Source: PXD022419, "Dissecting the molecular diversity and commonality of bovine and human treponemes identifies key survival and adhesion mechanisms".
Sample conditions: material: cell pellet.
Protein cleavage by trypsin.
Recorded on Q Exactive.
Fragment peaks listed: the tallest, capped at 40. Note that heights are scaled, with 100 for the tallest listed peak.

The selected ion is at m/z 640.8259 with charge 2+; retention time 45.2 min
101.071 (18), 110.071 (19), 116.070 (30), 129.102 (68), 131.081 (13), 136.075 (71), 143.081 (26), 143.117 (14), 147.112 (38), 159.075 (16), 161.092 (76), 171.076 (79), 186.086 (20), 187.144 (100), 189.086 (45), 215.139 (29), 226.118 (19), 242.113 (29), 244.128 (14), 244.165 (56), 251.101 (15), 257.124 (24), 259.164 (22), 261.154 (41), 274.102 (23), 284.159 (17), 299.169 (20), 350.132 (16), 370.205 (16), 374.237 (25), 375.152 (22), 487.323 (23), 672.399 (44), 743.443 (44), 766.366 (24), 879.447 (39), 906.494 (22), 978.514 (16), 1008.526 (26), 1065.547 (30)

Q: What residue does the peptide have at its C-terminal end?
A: Lysine, symbol K.

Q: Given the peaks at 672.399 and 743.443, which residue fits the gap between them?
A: The step is 71.044; alanine (A) has residue mass 71.037 and matches it.

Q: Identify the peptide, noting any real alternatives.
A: TSADYAGQLLNK, 0.99

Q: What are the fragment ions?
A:
b(2)-H2O 171.076
a(2) 161.092
Y immonium 136.075
y(1)-H2O 129.102
b(2) 189.086
y(6) 672.399
y(7) 743.443
y(2) 261.154
y(1) 147.112
b(3)-H2O 242.113
y(3) 374.237
int AGQ 257.124
y(4) 487.323
int SAD 274.102
y(8) 906.494
b(4) 375.152
int GQL 299.169
int GQ 186.086
Q immonium 101.071
int AGQL 370.205
int ADY 350.132
int SA 159.075
y(2)-NH3 244.128
int SA-CO 131.081

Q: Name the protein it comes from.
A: Uncharacterized protein (HMPREF9195_01549, A0AA87NLC4, Treponema medium), residues 134 to 145.